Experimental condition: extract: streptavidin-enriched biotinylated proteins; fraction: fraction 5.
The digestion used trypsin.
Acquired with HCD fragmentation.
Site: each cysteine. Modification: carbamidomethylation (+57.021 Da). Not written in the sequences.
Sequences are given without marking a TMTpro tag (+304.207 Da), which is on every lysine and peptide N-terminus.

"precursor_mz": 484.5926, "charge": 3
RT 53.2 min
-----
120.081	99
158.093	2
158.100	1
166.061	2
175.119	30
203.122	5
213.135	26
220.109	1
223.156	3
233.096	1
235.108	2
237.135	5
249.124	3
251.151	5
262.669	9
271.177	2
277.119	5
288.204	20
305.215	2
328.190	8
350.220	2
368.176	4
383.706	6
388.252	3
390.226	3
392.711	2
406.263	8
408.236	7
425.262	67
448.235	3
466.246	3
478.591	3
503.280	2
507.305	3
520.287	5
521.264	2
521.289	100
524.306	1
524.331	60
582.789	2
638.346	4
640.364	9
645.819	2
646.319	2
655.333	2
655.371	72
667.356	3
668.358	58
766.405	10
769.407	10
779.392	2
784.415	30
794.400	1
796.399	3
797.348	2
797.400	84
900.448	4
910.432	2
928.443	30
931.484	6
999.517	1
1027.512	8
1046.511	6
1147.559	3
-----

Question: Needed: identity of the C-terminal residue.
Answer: The residue is arginine (R).

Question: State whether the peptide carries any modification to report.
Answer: None to report.

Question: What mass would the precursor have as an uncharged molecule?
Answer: Take the m/z, subtract 1.00728, multiply what remains by 3, and you get 1450.756 Da.

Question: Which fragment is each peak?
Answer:
mz,ion
175.119,y1 +R
288.204,y2 +L
425.262,y3 +H
213.135,y3²⁺
524.331,y4 +V
262.669,y4²⁺
655.371,y5 +M
328.190,y5²⁺
784.415,y6 +E
392.711,y6²⁺
931.484,y7 +F
466.246,y7²⁺
1046.511,y8 +D
406.263,b1 +T
521.289,b2 +D
668.358,b3 +F
797.400,b4 +E
928.443,b5 +M
1027.512,b6 +V
582.789,b7²⁺ +H
158.093,y1-NH3
271.177,y2-NH3
408.236,y3-NH3
507.305,y4-NH3
638.346,y5-NH3
766.405,y6-H2O
383.706,y6-H2O²⁺
503.280,b2-H2O
779.392,b4-H2O
910.432,b5-H2O
640.364,a3
769.407,a4
900.448,a5
999.517,a6
478.591,prec-H2O³⁺
223.156,int(HL-CO)
237.135,int(VH)
249.124,int(FE-CO)
251.151,int(HL)
277.119,int(FE)
350.220,int(VHL)
368.176,int(MVH)
120.081,immonium F
305.215,whole tag

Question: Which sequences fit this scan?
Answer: TDFEMVHLR
Certainty: 99%
Alternatives: n/a

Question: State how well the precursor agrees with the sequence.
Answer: Calculated m/z 484.5927 implies an error of -0.2 ppm.